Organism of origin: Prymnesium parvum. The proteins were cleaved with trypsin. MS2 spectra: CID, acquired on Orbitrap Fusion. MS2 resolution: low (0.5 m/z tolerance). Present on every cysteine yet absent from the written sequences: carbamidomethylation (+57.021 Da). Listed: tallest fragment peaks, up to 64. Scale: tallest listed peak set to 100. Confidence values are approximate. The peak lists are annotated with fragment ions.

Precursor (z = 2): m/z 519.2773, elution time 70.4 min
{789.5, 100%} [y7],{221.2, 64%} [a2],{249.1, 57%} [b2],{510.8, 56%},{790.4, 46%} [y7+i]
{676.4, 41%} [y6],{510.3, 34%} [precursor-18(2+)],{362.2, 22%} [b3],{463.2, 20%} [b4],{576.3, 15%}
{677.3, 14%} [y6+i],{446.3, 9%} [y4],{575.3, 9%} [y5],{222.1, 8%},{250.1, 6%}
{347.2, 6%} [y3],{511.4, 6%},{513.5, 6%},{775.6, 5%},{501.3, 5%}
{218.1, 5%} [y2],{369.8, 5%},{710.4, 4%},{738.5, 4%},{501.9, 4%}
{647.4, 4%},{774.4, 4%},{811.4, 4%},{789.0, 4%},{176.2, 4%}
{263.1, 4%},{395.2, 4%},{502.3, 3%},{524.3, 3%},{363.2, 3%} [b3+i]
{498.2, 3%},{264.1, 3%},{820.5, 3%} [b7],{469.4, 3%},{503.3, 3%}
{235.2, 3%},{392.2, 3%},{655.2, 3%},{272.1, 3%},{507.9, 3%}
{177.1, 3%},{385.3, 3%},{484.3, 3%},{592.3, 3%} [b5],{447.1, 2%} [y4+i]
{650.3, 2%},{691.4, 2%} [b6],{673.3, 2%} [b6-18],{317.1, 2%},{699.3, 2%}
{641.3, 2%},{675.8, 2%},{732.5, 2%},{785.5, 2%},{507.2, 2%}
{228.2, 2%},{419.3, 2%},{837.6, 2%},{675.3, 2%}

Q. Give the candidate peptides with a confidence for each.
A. TFLTEVEAK
Assignment confidence: high

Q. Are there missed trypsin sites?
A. It has none.

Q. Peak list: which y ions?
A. y2, y3, y4, y5, y6 and y7.